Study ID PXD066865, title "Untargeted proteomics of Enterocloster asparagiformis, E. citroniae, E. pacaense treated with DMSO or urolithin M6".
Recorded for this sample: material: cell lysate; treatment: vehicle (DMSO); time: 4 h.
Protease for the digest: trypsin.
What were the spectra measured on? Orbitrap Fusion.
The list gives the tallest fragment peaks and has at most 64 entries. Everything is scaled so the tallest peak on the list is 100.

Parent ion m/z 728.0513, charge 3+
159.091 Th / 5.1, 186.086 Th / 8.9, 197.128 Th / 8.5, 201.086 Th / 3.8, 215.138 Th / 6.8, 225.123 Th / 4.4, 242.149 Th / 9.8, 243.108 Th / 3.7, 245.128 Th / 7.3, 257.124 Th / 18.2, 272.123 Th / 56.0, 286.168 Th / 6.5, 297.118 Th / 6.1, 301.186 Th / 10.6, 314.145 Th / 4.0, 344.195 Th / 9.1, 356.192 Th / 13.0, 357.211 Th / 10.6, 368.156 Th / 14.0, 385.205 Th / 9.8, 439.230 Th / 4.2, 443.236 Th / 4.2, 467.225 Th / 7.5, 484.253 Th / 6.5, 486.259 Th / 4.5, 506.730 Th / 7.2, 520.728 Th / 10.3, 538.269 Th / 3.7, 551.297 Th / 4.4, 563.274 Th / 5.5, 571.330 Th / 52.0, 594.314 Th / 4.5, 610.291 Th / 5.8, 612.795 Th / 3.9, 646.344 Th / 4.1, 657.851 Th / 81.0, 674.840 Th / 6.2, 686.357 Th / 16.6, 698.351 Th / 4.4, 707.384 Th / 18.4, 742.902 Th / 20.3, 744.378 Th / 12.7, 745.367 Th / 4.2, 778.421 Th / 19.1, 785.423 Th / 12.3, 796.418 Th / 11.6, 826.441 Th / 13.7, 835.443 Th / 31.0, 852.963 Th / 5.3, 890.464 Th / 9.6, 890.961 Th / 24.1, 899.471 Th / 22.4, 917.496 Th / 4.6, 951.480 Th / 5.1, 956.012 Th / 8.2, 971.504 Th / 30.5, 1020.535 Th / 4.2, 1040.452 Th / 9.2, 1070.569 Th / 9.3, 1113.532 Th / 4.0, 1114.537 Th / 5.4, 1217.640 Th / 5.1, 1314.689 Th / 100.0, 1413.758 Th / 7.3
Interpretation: AAEIQNAAVPFVWVDGPNRK
Assignment confidence: 99%
Next best: none
Elemental formula: C99H152N28O28
Calculated mass: 2181.1331 Da
Precursor mass error: -0.5 ppm
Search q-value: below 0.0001
Protein match: DNA-directed RNA polymerase (rpoB, C0D8B7)
Residues: 303-322
Organism: [Clostridium] asparagiforme
Precursor neutral mass: 2181.132 Da
Stretches of unproven order: G16-K20
What each peak is: 159.091 (immonium W); 186.086 (internal-NA); 197.128 (internal-VP); 201.086 (internal-AE); 242.149 (internal-IQ); 243.108 (internal-QN); 245.128 (internal-PF); 257.124 (internal-NAA); 272.123 (b3); 286.168 (y5++); 314.145 (internal-QNA); 344.195 (internal-VPF); 356.192 (internal-IQN); 357.211 (a4); 385.205 (b4); 486.259 (y8++); 571.330 (y5); 657.851 (y11++); 686.357 (y6); 698.351 (b7); 707.384 (y12++); 742.902 (y13++); 778.421 (y14++); 785.423 (y7); 826.441 (y15-H2O++); 835.443 (y15++); 890.464 (y16-H2O++); 890.961 (y16-NH3++); 899.471 (y16++); 956.012 (y17++); 971.504 (y8); 1020.535 (y18++); 1070.569 (y9); 1217.640 (y10); 1314.689 (y11); 1413.758 (y12)